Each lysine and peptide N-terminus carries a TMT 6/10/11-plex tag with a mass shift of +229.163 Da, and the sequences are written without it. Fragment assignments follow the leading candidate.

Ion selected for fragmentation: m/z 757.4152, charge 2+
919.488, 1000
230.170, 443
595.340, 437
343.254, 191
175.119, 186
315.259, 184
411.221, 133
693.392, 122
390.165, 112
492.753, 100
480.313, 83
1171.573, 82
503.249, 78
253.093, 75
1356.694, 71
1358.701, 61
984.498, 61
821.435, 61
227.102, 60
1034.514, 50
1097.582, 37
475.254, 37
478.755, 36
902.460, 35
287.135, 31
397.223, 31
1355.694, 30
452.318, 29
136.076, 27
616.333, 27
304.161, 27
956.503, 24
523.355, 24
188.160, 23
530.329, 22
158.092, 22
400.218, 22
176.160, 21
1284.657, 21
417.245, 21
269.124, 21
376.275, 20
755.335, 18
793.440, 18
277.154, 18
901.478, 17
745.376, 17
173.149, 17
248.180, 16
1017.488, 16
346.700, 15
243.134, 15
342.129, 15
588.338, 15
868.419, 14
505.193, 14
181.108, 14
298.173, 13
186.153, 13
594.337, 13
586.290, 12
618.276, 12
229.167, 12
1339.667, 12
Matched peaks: Y immonium at 136.076, y1-NH3 at 158.092, y1 at 175.119, internal PE at 227.102, tag ion at 230.170, internal IE at 243.134, internal HD at 253.093, internal YL at 277.154, y2-NH3 at 287.135, y2 at 304.161, a1 at 315.259, internal DPE at 342.129, b1 at 343.254, internal PEY at 390.165, y3-NH3 at 400.218, b5++ at 411.221, y3 at 417.245, a2 at 452.318, b2 at 480.313, b6++ at 492.753, internal PEYL at 503.249, internal DPEY at 505.193, y4 at 530.329, y9++ at 586.290, b3 at 595.340, internal PEYLI at 616.333, y5 at 693.392, internal PEYLIE at 745.376, a5 at 793.440, b5 at 821.435, y7-H2O at 901.478, y7-NH3 at 902.460, y7 at 919.488, a6 at 956.503, b6 at 984.498, y8-NH3 at 1017.488, y8 at 1034.514, b7 at 1097.582, y9 at 1171.573
Candidate: IHDPEYLIER
Probability correct: 99%
Elemental formula: C66[13C]4H109N16[15N]O20
Bond coverage: 8 of 9
Source protein: Aspartate--tRNA ligase, cytoplasmic (AspRS, Q9XYM1)
Protein positions: 462-471
Measured neutral mass: 1512.816 Da

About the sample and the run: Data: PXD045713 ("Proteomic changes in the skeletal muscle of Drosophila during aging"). Sample source (organism): Drosophila melanogaster. Experimental condition: run type: fraction series; strain: w1118; material: thorax (skeletal muscle), male; mixed conditions: age 1 week and 8 weeks; fraction: 9. The digesting enzyme was trypsin. The fragmentation method was HCD, and the measurements were made on Orbitrap Fusion.